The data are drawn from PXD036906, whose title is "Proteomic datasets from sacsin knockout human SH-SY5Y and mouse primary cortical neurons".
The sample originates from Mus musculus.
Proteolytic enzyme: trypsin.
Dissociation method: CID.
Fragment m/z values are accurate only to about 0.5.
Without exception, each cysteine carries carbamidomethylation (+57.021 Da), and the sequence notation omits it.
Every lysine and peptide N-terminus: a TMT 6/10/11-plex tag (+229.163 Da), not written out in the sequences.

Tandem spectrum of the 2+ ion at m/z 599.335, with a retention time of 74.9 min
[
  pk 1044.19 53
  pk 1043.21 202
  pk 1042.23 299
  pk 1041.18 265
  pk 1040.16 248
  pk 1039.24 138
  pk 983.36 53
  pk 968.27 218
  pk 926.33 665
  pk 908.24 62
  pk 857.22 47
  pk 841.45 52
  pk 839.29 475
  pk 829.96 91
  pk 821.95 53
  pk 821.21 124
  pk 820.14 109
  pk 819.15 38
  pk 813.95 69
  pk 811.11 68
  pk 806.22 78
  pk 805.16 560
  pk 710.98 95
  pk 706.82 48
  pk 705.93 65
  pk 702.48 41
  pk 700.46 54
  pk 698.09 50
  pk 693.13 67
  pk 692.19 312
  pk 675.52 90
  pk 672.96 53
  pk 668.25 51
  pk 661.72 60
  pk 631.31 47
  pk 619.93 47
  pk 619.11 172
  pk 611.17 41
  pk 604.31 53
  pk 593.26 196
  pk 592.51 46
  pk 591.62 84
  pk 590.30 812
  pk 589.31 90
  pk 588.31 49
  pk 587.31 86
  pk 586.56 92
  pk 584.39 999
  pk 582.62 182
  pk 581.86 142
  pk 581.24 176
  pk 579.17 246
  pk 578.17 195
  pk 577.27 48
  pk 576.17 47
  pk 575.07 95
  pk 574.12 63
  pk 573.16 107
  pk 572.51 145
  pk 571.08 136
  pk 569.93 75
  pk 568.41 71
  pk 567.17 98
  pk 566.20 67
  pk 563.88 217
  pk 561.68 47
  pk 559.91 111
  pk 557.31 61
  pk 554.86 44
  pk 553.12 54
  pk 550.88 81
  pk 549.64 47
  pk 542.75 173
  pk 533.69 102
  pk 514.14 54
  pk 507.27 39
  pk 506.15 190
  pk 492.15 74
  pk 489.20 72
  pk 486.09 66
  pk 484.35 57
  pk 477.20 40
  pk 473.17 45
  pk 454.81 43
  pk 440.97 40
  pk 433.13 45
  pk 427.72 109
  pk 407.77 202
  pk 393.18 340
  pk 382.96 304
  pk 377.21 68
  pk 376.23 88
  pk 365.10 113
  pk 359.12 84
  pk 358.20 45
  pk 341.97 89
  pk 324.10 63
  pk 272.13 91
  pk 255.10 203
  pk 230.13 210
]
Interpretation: YWLFSPR - 98%
Modified residues: only the fixed ones; Calculated mass: 1196.6545 Da; Cleavages seen: 5 of 6; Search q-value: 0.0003; Source protein: Isoform 2 of Phosphatidylinositol 4-phosphate 5-kinase type-1 gamma (Pip5k1c, O70161-2); Position in protein: 581-587; Observed mass: 1196.655 Da
Interpreted peaks:
  272.13 y2+
  359.12 y3+
  506.15 y4+
  619.11 y5+
  805.16 y6+
  393.18 b1+
  579.17 b2+
  692.19 b3+
  839.29 b4+
  926.33 b5+
  821.21 b4-H2O+
  908.24 b5-H2O+
  365.10 a1+
  590.30 precursor-H2O++
  507.27 y4+ isotope
  619.93 y5+ isotope
  693.13 b3+ isotope
  806.22 y6+ isotope